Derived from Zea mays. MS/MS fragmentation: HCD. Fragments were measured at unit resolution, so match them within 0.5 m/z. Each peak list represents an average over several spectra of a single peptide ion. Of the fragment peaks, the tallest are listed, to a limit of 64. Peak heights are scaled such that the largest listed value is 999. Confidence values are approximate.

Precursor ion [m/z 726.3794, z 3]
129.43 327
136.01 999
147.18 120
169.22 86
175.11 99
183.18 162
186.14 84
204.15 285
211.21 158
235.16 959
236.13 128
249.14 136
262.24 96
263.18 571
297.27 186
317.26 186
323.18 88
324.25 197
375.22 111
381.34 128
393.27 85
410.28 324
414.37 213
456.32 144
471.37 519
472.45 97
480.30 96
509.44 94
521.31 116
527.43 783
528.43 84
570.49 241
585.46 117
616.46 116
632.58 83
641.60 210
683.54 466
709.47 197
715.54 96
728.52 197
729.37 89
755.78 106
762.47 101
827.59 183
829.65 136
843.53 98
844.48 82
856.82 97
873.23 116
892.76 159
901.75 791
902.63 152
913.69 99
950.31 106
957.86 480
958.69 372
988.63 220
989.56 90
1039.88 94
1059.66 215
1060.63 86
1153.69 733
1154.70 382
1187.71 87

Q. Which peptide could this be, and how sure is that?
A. VYIGSFNDKPVNDSAVGPIGK [near certain, 99%]

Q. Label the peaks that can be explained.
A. 147.18 (y1 +K) | 204.15 (y2 +G) | 317.26 (y3 +I) | 414.37 (y4 +P) | 471.37 (y5 +G) | 570.49 (y6 +V) | 728.52 (y8 +SA) | 843.53 (y9 +D) | 1153.69 (y12 +PVN) | 829.65 (y16^2) | 873.23 (y17^2 +S) | 901.75 (y18^2 +G) | 957.86 (y19^2 +I) | 1039.88 (y20^2 +Y) | 263.18 (b2 +VY) | 632.58 (y13-H2O^2) | 235.16 (a2) | 641.60 (y13^2 or y7) | 136.01 (Imm-Y) | 472.45 (y5 iso1) | 729.37 (y8 iso1) | 1154.70 (y12 iso1)

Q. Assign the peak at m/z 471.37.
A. Ion: y5. m/z: 471.37. Corresponds to the last 5 residues (GPIGK), charge 1+.